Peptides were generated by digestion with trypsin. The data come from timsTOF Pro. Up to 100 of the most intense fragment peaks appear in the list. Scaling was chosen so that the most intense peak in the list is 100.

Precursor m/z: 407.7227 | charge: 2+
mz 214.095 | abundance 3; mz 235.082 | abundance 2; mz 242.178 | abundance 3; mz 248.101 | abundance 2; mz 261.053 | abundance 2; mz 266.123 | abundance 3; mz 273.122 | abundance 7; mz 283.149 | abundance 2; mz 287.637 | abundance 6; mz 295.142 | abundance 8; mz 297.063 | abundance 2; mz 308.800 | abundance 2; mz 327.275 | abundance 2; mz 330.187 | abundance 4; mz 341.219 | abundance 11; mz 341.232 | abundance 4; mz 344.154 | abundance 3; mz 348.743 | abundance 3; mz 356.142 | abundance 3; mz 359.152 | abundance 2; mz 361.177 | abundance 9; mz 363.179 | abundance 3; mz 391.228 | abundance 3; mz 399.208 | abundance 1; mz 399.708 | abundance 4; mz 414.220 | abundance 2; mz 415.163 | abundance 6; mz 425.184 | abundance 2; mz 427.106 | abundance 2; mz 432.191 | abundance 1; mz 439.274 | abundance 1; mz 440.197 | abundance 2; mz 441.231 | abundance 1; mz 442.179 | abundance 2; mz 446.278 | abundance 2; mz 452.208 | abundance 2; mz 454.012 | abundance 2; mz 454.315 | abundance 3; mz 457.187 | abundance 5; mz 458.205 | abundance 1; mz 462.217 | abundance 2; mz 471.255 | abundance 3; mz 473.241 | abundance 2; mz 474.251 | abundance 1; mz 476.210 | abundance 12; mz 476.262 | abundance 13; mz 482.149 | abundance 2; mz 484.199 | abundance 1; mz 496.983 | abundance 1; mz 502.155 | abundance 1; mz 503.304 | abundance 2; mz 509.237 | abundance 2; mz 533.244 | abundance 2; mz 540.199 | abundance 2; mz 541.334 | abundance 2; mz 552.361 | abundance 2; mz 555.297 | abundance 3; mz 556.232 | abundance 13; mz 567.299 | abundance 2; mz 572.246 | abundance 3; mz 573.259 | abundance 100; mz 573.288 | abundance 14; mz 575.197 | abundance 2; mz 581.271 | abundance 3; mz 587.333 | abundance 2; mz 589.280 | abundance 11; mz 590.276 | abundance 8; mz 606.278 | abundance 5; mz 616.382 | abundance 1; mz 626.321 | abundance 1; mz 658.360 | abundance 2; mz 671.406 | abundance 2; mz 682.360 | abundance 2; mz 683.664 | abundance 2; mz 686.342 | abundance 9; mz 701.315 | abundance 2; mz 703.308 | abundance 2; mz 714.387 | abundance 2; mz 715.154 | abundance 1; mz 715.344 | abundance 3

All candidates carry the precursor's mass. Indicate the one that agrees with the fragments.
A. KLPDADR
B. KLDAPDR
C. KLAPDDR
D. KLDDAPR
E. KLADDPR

Result: A, KLPDADR. How many b and y ions match? 4 for A, 2 for B, 2 for C, 2 for D and 2 for E.

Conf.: 90%
Identified fragments: y5 at 573.259, y5-NH3 at 556.232, y4 at 476.210, y3 at 361.177, y6 at 686.342, y2-NH3 at 273.122, y3-NH3 at 344.154, y4-H2O at 458.205, p-NH3^2+ at 399.208